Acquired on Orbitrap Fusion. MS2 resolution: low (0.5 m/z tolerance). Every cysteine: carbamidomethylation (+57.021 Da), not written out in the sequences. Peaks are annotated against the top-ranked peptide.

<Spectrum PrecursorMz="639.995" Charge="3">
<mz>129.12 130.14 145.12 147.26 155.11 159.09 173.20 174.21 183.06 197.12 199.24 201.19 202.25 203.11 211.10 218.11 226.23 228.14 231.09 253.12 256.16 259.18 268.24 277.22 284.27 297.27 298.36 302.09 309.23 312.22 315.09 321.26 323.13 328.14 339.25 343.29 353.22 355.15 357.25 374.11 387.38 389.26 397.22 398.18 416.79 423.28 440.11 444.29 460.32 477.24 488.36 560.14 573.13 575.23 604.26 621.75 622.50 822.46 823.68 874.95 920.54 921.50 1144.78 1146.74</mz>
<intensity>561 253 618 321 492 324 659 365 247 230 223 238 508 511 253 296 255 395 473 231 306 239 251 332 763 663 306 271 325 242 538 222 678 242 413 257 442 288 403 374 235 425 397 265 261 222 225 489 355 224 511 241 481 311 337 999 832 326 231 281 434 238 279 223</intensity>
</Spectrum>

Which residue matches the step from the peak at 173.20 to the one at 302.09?
The difference is 128.89, which corresponds to glutamate (E), residue mass 129.04.

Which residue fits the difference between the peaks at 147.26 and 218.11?
For a gap of 70.85, the match is alanine (A), with residue mass 71.04.

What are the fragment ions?
y1 at 147.26 | y2 at 218.11 | y4 at 444.29 | y8 at 920.54 | y11++ at 621.75 | b2 at 173.20 | b3 at 302.09 | b7++ at 387.38 | y1-H2O at 129.12 | y11-H3PO4 at 1144.78 | a2 at 145.12 | y2-NH3 or b4++ at 201.19 | y11-H3PO4++ or y10++ at 573.13 | y8 13C at 921.50

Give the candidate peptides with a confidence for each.
ATEVQFPPKPVVT[+79.9663]PEAK (very strong, 99%)

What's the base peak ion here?
Identity of m/z 621.75: y11++ - the last 11 residues (PPKPVVTPEAK), charge 2+.

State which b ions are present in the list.
b2, b3 and b7.

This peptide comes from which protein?
Serine/threonine-protein kinase tousled-like 2 (TLK2, Q86UE8), residues 699 to 715.